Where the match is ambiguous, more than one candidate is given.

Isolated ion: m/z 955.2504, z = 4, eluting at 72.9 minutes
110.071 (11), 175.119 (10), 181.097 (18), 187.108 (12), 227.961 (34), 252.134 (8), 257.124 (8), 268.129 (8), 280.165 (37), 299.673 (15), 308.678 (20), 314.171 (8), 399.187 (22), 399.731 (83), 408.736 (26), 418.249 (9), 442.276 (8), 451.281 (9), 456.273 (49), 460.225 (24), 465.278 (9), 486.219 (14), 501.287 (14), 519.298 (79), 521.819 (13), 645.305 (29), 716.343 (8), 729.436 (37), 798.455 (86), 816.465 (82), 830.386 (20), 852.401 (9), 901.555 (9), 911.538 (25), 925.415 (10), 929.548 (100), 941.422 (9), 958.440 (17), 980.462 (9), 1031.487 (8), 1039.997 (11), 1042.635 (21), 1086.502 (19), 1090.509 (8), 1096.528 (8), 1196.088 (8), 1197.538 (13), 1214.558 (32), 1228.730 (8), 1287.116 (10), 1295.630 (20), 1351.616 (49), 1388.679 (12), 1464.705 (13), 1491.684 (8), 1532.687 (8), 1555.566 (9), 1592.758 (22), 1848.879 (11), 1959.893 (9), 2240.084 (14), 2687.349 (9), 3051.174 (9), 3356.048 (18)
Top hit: (+229.16)-STTPISLIVSPTAELTQQQQLHQQQNAGQGGNGR at M+1
Reliability: 0.45
Other contenders: (+229.16)-STTPISLIVSPTAELTQ(+0.98)QQQLHQQQNAGQGGNGR (0.35); (+229.16)-STTPISLIVSPTAELTQQQ(+0.98)QLHQQQNAGQGGNGR (0.05)
Protein match: Trailer hitch, isoform H (tral, M9PF20)
Protein's organism: Drosophila melanogaster
Precursor neutral mass: 3816.972 Da (M+1 peak)
Annotated peaks for the leading candidate:
m/z 929.55: b7
m/z 798.46: b6-18
m/z 816.47: b6
m/z 519.30: b3
m/z 1351.62: y13
m/z 729.44: b5
m/z 1214.56: y12
m/z 645.31: y7
m/z 911.54: b7-18
m/z 460.23: y5
m/z 399.19: internal-PTAE
m/z 1592.76: y15
m/z 1042.64: b8
m/z 830.39: y9
m/z 1086.50: y11
m/z 958.44: y10
m/z 501.29: b3-18
m/z 1464.71: y14
m/z 1197.54: y12-17
m/z 187.11: internal-VS
m/z 110.07: imm. H
m/z 1848.88: y17
m/z 175.12: y1
m/z 901.56: a7
m/z 980.46: y18-17^2
m/z 418.25: b2
m/z 941.42: y10-17
m/z 852.40: y16-17^2
m/z 1228.73: b10
m/z 716.34: y8
m/z 257.12: internal-QQ
m/z 314.17: internal-AEL
m/z 1196.09: y22^2

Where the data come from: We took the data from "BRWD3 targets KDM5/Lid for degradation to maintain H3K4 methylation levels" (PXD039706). Organism: Drosophila melanogaster. The sample: material: embryos; time: 18-24 h after egg laying; extract: anti-HA immunoprecipitation; mixed conditions: BRWD3-HA IP and Oregon-R control IP, 3 replicates each. The protein sample was treated with trypsin for digestion. Setup: Orbitrap Fusion, HCD.